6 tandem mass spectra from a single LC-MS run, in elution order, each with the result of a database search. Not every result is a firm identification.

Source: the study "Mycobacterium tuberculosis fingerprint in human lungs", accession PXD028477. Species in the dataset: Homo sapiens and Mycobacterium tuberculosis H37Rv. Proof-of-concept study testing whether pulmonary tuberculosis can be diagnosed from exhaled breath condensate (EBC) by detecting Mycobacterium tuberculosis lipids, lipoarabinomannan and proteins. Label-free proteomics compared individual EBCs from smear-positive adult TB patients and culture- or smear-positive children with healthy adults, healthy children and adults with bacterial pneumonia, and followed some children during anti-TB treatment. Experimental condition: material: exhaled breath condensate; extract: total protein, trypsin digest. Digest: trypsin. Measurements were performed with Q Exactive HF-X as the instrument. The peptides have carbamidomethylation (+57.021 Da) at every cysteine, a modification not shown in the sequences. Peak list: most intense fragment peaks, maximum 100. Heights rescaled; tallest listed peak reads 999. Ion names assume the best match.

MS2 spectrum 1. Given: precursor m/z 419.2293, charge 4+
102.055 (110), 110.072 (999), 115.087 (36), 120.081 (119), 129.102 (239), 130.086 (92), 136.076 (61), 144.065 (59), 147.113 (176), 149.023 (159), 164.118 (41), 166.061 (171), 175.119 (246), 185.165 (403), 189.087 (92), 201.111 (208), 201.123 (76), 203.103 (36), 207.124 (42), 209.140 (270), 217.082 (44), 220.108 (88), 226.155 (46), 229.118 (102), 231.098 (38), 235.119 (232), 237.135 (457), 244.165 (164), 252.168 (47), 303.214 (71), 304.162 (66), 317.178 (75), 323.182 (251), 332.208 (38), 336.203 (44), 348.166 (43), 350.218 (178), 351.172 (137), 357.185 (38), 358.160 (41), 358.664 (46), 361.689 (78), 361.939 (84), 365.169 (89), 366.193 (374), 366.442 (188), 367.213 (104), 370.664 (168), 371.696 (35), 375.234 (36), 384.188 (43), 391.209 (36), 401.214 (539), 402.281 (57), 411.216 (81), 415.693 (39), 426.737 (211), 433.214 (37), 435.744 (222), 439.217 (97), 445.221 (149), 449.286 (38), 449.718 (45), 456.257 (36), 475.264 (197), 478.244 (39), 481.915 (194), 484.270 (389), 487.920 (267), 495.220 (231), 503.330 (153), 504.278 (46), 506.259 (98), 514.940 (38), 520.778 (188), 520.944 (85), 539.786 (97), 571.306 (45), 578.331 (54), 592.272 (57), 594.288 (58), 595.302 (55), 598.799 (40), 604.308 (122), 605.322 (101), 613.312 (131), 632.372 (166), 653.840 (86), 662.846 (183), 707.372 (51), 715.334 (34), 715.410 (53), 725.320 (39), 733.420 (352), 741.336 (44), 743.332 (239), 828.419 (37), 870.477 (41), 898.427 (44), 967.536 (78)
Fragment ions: {"147.11": "y1 +K", "303.21": "y2 +R", "402.28": "y3 +V", "503.33": "y4 +T", "252.17": "y4++", "632.37": "y5 +E", "733.42": "y6 +T", "367.21": "y6++", "870.48": "y7 +H", "435.74": "y7++", "967.54": "y8 +P", "484.27": "y8++", "323.18": "y8+++", "366.19": "y9+++ +E", "613.31": "y10++ +E", "662.85": "y11++ +V", "487.92": "y12+++ +H", "520.94": "y13+++ +V", "350.22": "b3 +LVH", "449.29": "b4 +V", "578.33": "b5 +E", "707.37": "b6 +E", "129.10": "y1-H2O", "130.09": "y1-NH3", "715.41": "y6-H2O", "426.74": "y7-H2O++", "475.26": "y8-H2O++", "539.79": "y9-H2O++", "604.31": "y10-H2O++", "653.84": "y11-H2O++", "332.21": "b3-H2O", "185.17": "a2", "201.12": "internal TV", "203.10": "internal TE-CO", "207.12": "internal PH-CO", "209.14": "internal VH-CO", "229.12": "internal VE", "231.10": "internal TE", "235.12": "internal PH", "237.14": "internal VH", "336.20": "internal VHV", "358.16": "internal VEE", "495.22": "internal HVEE", "102.06": "immonium E", "110.07": "immonium H"}
ID: LVHVEEPHTETVRK 0.99
Precursor error: -0.9 ppm | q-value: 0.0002

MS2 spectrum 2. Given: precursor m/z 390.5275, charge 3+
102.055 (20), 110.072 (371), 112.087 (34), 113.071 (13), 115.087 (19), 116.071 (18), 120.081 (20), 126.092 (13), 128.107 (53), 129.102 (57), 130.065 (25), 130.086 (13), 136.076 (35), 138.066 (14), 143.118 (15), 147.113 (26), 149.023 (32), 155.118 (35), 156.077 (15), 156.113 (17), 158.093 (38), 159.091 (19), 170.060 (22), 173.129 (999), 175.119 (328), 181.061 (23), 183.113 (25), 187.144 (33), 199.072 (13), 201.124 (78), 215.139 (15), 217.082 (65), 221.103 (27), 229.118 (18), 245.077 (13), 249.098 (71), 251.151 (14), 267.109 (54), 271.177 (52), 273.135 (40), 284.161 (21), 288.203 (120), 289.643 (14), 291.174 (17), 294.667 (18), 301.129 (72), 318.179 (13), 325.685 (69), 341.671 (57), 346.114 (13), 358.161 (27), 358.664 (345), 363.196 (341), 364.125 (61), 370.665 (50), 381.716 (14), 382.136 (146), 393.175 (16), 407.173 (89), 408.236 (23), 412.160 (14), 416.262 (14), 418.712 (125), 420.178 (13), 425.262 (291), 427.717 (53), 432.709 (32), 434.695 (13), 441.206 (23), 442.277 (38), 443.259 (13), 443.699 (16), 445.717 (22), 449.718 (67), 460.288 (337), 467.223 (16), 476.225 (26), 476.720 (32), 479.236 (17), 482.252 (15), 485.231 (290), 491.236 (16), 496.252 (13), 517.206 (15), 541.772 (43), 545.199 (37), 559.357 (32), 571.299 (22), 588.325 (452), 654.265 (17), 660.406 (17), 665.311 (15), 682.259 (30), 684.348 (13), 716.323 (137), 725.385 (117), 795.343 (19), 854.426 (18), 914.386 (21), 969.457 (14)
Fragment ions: {"175.12": "y1 +R", "288.20": "y2 +I", "425.26": "y3 +H", "588.33": "y4 +Y", "294.67": "y4++", "725.39": "y5 +H", "363.20": "y5++", "854.43": "y6 +E", "427.72": "y6++", "969.46": "y7 +D", "485.23": "y7++", "541.77": "y8++ +L", "201.12": "b2 +SL", "158.09": "y1-NH3", "271.18": "y2-NH3", "408.24": "y3-NH3", "571.30": "y4-NH3", "418.71": "y6-H2O++", "476.23": "y7-H2O++", "476.72": "y7-NH3++", "183.11": "b2-H2O", "173.13": "a2", "217.08": "internal DE-CO", "229.12": "internal LD", "245.08": "internal DE", "249.10": "internal EH-H2O", "251.15": "internal HI", "267.11": "internal EH", "273.14": "internal HY-CO", "301.13": "internal HY", "358.16": "internal LDE", "364.13": "internal DEH-H2O", "382.14": "internal DEH", "545.20": "internal DEHY", "102.06": "immonium E", "110.07": "immonium H", "112.09": "immonium R-NH3", "136.08": "immonium Y"}
ID: SLDEHYHIR 0.99
Precursor error: -1.6 ppm | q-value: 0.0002

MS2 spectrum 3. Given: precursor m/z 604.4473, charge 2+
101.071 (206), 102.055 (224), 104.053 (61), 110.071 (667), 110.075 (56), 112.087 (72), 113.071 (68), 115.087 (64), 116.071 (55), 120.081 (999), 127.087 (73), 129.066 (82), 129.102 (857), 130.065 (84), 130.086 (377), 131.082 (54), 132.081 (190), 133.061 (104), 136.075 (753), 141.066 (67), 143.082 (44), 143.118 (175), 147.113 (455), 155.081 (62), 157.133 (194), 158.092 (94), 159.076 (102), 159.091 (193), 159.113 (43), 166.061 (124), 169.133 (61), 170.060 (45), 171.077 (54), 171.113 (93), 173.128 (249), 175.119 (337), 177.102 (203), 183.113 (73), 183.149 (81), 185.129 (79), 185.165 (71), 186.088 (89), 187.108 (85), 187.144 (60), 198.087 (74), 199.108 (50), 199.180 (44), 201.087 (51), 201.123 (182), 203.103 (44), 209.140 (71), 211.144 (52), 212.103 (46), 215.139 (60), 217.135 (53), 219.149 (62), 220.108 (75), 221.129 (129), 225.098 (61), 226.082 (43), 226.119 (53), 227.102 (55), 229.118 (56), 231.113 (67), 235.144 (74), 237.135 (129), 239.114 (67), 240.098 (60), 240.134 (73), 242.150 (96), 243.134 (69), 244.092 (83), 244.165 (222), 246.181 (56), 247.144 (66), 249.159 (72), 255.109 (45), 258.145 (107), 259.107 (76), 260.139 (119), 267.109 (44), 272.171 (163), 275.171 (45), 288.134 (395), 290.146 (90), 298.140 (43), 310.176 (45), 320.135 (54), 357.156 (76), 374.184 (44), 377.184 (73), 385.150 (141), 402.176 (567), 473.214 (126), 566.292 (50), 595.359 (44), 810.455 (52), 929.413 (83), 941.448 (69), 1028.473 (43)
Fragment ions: no assignments
ID: no reliable match

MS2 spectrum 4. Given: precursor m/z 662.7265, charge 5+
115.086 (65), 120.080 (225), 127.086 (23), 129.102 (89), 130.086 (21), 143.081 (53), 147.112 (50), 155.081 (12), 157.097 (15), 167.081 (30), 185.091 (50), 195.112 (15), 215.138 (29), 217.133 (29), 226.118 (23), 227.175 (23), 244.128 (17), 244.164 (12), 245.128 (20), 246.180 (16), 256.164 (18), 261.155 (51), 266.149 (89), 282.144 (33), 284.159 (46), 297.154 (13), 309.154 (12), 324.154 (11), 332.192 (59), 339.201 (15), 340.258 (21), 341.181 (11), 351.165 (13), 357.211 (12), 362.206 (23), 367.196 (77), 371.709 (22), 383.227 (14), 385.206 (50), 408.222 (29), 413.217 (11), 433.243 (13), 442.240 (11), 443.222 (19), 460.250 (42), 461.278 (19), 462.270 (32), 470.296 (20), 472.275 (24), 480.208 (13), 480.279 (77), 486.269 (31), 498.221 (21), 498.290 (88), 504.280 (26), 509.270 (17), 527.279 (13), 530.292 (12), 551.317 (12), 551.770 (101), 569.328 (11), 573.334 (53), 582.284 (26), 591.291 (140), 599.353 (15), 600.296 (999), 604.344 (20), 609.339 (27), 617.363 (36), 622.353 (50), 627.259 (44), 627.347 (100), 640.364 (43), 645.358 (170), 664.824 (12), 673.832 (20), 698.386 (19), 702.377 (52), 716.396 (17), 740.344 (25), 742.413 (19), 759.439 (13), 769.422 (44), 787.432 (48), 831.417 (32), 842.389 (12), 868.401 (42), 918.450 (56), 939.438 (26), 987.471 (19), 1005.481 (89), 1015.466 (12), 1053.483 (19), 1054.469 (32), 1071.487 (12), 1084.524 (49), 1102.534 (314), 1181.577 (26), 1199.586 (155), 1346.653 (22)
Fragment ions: no assignments
ID: not identified
A peptide near this m/z would explain some peaks: AAPSVTLFPPSSEELQANK (3+, m/z 662.67): b2 143.08, y1 147.11, y2 261.16, y3 332.19, y4 460.25, b6 527.28, y5 573.33, b7 640.36, y6 702.38, b8 787.43, y7 831.42, y8 918.45, y9 1005.48, y10 1102.53, y11 1199.59, y12 1346.65

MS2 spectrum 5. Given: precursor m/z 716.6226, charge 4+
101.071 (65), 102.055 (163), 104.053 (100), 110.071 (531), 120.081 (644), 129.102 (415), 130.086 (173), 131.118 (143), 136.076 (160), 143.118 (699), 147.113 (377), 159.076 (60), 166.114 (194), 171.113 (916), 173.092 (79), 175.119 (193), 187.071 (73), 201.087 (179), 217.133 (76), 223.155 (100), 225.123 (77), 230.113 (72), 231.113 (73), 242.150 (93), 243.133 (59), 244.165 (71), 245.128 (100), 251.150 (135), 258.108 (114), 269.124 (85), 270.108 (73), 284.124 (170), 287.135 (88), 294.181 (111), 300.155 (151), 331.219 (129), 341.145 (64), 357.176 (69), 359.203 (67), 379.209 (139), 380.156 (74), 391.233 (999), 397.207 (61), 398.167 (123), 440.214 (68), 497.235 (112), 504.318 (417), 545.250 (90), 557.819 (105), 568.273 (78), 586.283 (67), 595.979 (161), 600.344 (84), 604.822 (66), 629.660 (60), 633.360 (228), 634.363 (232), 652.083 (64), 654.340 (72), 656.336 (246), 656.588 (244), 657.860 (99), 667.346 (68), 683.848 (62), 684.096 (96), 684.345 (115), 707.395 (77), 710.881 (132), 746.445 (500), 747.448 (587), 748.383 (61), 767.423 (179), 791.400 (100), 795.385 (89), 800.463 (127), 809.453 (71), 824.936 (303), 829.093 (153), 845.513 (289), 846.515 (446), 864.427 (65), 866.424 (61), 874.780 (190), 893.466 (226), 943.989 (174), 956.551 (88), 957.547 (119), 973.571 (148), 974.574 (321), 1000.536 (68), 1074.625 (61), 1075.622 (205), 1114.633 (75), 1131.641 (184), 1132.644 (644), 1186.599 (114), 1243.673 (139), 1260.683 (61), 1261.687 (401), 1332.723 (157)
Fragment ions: {"175.12": "y1 +R", "331.22": "y2 +R", "166.11": "y2++", "654.34": "y10++", "710.88": "y11++ +I", "767.42": "y12++ +I", "824.94": "y13++ +D", "943.99": "y15++ +TH", "629.66": "y15+++", "1000.54": "y16++ +L", "748.38": "y18+++ +NE", "1186.60": "y19++ +E", "791.40": "y19+++", "829.09": "y20+++ +L", "874.78": "y21+++ +H", "656.34": "y21++++", "242.15": "b2 +LQ", "379.21": "b3 +H", "864.43": "b7", "225.12": "b2-NH3", "101.07": "immonium Q", "102.06": "immonium E", "110.07": "immonium H", "120.08": "immonium F", "656.59": "y21++++ 13C"}
ID: LQHLENELTHDIITKFLENEDRR 0.99
Precursor error: -0.4 ppm | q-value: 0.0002
Likely interfering peptide: VAEGTQVLELPFK (2+, m/z 715.90): y1 147.11, b2 171.11, y2 294.18, b3 300.16, b4 357.18, y3 391.23, y4 504.32, b6 586.28, y5 633.36, y6 746.45, y7 845.51, y8 973.57, y9 1074.63, y10 1131.64, y11 1260.68

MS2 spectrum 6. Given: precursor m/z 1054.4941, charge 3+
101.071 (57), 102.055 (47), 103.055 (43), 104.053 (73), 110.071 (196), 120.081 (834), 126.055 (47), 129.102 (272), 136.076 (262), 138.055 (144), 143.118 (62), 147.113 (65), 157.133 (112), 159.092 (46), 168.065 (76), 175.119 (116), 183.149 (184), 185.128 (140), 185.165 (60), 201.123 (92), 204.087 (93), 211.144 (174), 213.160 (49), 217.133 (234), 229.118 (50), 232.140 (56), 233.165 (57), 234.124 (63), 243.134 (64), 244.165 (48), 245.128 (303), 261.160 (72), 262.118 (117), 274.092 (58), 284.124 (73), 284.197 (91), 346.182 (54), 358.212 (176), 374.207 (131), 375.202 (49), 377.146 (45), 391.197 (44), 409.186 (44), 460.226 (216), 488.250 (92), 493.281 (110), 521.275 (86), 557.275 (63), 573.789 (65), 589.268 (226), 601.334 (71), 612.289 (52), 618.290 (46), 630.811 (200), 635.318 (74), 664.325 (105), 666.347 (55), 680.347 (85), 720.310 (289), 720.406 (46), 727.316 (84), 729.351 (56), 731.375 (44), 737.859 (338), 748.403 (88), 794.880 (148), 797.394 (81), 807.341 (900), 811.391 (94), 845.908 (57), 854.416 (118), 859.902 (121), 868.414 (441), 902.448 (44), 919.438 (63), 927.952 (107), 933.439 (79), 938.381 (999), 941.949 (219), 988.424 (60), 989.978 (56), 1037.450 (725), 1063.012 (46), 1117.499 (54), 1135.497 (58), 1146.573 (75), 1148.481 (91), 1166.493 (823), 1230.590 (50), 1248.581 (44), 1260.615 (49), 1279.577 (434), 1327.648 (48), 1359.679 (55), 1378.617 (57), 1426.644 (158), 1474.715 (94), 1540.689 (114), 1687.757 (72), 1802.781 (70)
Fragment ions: {"175.12": "y1 +R", "232.14": "y2 +G", "346.18": "y3 +N", "460.23": "y4 +N", "589.27": "y5 +E", "720.31": "y6 +M", "807.34": "y7 +S", "938.38": "y8 +M", "1037.45": "y9 +V", "1166.49": "y10 +E", "1279.58": "y11 +L", "1426.64": "y12 +F", "1540.69": "y13 +N", "1687.76": "y14 +F", "1802.78": "y15 +D", "245.13": "b2 +FP", "358.21": "b3 +L", "521.28": "b4 +Y", "635.32": "b5 +N", "748.40": "b6 +L", "1146.57": "b10", "573.79": "b10++", "1260.62": "b11 +N", "630.81": "b11++", "1359.68": "b12 +V", "680.35": "b12++", "1474.72": "b13 +D", "737.86": "b13++", "811.39": "b14++ +F", "868.41": "b15++ +N", "941.95": "b16++ +F", "1063.01": "b18++ +LE", "1148.48": "y10-H2O", "618.29": "b5-NH3", "731.38": "b6-NH3", "729.35": "b13-NH3++", "859.90": "b15-NH3++", "933.44": "b16-NH3++", "989.98": "b17-NH3++", "217.13": "a2", "493.28": "a4", "720.41": "a6", "183.15": "internal PL-CO", "201.12": "internal EV-CO", "211.14": "internal PL", "229.12": "internal EV", "233.17": "internal FL-CO", "234.12": "internal FN-CO", "243.13": "internal LE", "261.16": "internal FL", "262.12": "internal FN", "374.21": "internal PLY", "375.20": "internal NFL", "377.15": "internal DFN", "391.20": "internal LYN", "409.19": "internal FNF", "488.25": "internal PLYN", "601.33": "internal PLYNL", "102.06": "immonium E", "104.05": "immonium M", "110.07": "immonium H", "120.08": "immonium F", "136.08": "immonium Y"}
ID: FPLYNLGFGHNVDFNFLEVMSMENNGR 0.99
Precursor error: +2.2 ppm | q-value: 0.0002